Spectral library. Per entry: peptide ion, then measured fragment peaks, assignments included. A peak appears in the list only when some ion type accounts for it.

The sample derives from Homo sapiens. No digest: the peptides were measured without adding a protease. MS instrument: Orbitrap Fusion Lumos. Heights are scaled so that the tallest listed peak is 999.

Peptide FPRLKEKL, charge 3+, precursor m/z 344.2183
mz 120.081 abund 934 [Imm-F]
mz 132.102 abund 26 [y1]
mz 240.134 abund 82 [KE-H2O internal]
mz 242.186 abund 14 [y2-H2O]
mz 243.169 abund 19 [y2-NH3]
mz 254.161 abund 70 [PR internal]
mz 258.144 abund 16 [KE internal]
mz 260.196 abund 57 [y2]
mz 367.245 abund 16 [PRL internal]
mz 371.229 abund 23 [y3-H2O]
mz 389.239 abund 13 [y3]
mz 433.284 abund 61 [y7-H2O(2+)]
mz 495.340 abund 187 [PRLK internal]
mz 499.325 abund 11 [y4-H2O]
mz 517.334 abund 14 [y4]
mz 624.382 abund 282 [PRLKE internal]
mz 630.419 abund 14 [y5]
mz 743.456 abund 16 [a6]
mz 752.477 abund 639 [PRLKEK internal]
mz 771.453 abund 11 [b6]
mz 786.520 abund 45 [y6]
mz 866.546 abund 179 [y7-NH3]
mz 883.571 abund 999 [y7]
mz 1030.637 abund 19 [prec]
Probability correct: 99%

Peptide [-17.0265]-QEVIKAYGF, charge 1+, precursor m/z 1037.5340
mz 120.081 abund 20 [Imm-F]
mz 136.076 abund 52 [Imm-Y]
mz 166.086 abund 24 [y1]
mz 200.139 abund 43 [KA internal]
mz 205.097 abund 20 [y2-H2O]
mz 207.113 abund 62 [AY-CO internal]
mz 221.091 abund 28 [YG internal]
mz 223.107 abund 39 [y2]
mz 235.108 abund 73 [AY internal]
mz 241.081 abund 31 [b2]
mz 242.186 abund 334 [IK internal]
mz 292.127 abund 20 [AYG internal]
mz 312.155 abund 212 [a3]
mz 313.222 abund 50 [IKA internal]
mz 340.149 abund 501 [b3]
mz 363.201 abund 103 [KAY internal]
mz 386.170 abund 62 [y3]
mz 412.290 abund 22 [VIKA internal]
mz 420.223 abund 67 [KAYG internal]
mz 425.238 abund 346 [a4]
mz 453.233 abund 243 [b4]
mz 476.286 abund 31 [IKAY internal]
mz 568.279 abund 20 [y5-NH3]
mz 581.328 abund 68 [b5]
mz 585.302 abund 376 [y5]
mz 624.370 abund 136 [a6]
mz 634.354 abund 700 [b6-H2O]
mz 652.365 abund 999 [b6]
mz 698.386 abund 82 [y6]
mz 787.437 abund 111 [a7]
mz 815.426 abund 125 [b7]
mz 872.443 abund 38 [b8]
Probability correct: 99%

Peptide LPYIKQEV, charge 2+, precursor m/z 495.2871
mz 118.086 abund 16 [y1]
mz 136.076 abund 16 [Imm-Y]
mz 183.149 abund 52 [a2]
mz 211.144 abund 38 [b2]
mz 229.118 abund 21 [y2-H2O]
mz 233.128 abund 44 [PY-CO internal]
mz 261.123 abund 44 [PY internal]
mz 357.176 abund 26 [y3-H2O]
mz 374.207 abund 39 [b3]
mz 375.187 abund 17 [y3]
mz 487.293 abund 11 [b4]
mz 502.302 abund 14 [PYIK internal]
mz 503.281 abund 81 [y4]
mz 533.308 abund 27 [YIKQ internal]
mz 616.366 abund 113 [y5]
mz 630.361 abund 31 [PYIKQ internal]
mz 743.446 abund 12 [b6]
mz 759.403 abund 97 [PYIKQE internal]
mz 762.405 abund 13 [y6-NH3]
mz 779.429 abund 208 [y6]
mz 858.470 abund 48 [y7-H2O]
mz 859.460 abund 33 [y7-NH3]
mz 872.487 abund 31 [b7]
mz 876.482 abund 999 [y7]
mz 989.564 abund 129 [prec]
Probability correct: 99%

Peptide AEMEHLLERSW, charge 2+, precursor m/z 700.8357
mz 110.071 abund 35 [Imm-H]
mz 173.092 abund 18 [a2]
mz 201.086 abund 35 [b2]
mz 261.089 abund 14 [EM internal]
mz 332.127 abund 14 [b3]
mz 448.227 abund 22 [y3]
mz 570.233 abund 21 [a5]
mz 577.271 abund 38 [y4]
mz 598.227 abund 53 [b5]
mz 683.319 abund 17 [a6]
mz 690.355 abund 102 [y5]
mz 711.311 abund 49 [b6]
mz 803.440 abund 124 [y6]
mz 824.400 abund 17 [b7]
mz 940.498 abund 194 [y7]
mz 1051.533 abund 22 [y8-H2O]
mz 1069.539 abund 63 [y8]
mz 1109.537 abund 40 [b9]
mz 1196.565 abund 45 [b10]
mz 1200.581 abund 160 [y9]
mz 1329.630 abund 26 [y10]
mz 1400.663 abund 999 [prec]
Probability correct: 99%

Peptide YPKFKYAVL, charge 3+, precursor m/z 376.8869
mz 120.081 abund 34 [Imm-F]
mz 132.102 abund 364 [y1]
mz 136.076 abund 999 [Imm-Y]
mz 233.128 abund 79 [a2]
mz 261.122 abund 34 [b2]
mz 332.693 abund 18 [b5(2+)]
mz 373.225 abund 27 [PKF internal]
mz 389.218 abund 35 [b3]
mz 501.318 abund 21 [PKFK internal]
mz 510.271 abund 41 [FKYA internal]
mz 536.285 abund 42 [b4]
mz 646.370 abund 107 [b5-H2O]
mz 664.381 abund 71 [b5]
mz 735.417 abund 410 [PKFKYA internal]
mz 740.435 abund 16 [y6]
mz 799.448 abund 55 [a6]
mz 809.432 abund 96 [b6-H2O]
mz 827.444 abund 37 [b6]
mz 898.484 abund 161 [b7]
mz 965.579 abund 24 [y8]
Probability correct: 99%